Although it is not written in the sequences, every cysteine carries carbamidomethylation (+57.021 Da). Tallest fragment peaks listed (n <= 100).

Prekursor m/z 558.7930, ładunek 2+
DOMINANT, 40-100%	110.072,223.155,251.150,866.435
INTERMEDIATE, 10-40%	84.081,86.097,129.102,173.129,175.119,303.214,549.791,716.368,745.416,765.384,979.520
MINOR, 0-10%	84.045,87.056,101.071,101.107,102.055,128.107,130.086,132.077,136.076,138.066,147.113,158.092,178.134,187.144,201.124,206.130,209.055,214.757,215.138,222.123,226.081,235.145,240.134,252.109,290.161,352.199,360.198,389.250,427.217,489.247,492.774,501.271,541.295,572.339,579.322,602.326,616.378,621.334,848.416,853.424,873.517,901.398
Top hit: HLTGEFEKR
Confidence: near certain, 99%
PTMs: none
Formula: C49H77N15O15
Calculated monoisotopic mass: 1115.5724 Da
Precursor error: -0.8 ppm
Bonds covered: 6 of 8
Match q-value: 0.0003
Neutral mass: 1115.571 Da
Order taken from the database: G4-E5, F6-E7
Fragment ions: {"84.045": "immonium E-H2O", "84.081": "immonium K-NH3", "86.097": "immonium L/I", "101.107": "immonium K", "102.055": "immonium E", "110.072": "immonium H", "158.092": "y1-NH3", "175.119": "y1", "187.144": "internal LT-CO", "215.138": "internal LT", "223.155": "a2", "251.150": "b2", "303.214": "y2", "352.199": "b3", "549.791": "parent-H2O++", "579.322": "y4", "765.384": "y6", "866.435": "y7", "979.520": "y8"}

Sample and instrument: Sample: Dreissena polymorpha. For digestion, trypsin was used. For these measurements the instrument was Q Exactive.